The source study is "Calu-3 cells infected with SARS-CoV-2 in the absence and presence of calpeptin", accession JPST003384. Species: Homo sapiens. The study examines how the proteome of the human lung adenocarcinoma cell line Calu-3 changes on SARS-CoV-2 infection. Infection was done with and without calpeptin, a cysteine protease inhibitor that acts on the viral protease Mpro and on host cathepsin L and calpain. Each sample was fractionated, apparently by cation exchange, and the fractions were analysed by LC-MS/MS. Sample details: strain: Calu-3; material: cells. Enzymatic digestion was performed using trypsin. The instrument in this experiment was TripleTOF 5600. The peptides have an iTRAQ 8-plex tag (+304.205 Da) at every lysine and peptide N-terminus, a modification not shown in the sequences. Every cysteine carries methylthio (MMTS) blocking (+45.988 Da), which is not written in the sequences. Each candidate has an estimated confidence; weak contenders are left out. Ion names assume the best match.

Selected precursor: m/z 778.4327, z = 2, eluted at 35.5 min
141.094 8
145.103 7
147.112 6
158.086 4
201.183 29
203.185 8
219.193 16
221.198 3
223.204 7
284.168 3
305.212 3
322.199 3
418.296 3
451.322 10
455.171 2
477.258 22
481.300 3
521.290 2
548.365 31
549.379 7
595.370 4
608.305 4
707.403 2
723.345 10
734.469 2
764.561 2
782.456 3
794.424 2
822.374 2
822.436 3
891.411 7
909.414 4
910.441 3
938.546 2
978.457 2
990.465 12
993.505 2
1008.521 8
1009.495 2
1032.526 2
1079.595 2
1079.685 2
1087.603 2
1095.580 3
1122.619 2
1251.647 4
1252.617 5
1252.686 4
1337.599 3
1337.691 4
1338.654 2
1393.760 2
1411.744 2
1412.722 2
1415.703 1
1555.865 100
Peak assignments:
ion	m/z
y1	451.322
y2	548.365
y4	734.469
y7	1079.595
b2	477.258
b3	608.305
b6	909.414
b6-H2O	891.411
b7-H2O	990.465
tag ion	305.212
Peptide: GDMDVSVPK
Conf.: 99%
Other candidates: n/a
Bonds covered: 6 of 8
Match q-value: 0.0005
From protein: Neuroblast differentiation-associated protein AHNAK (AHNAK, Q09666)
Species: Homo sapiens
Stretches of unproven order: G1-D2, D4-V5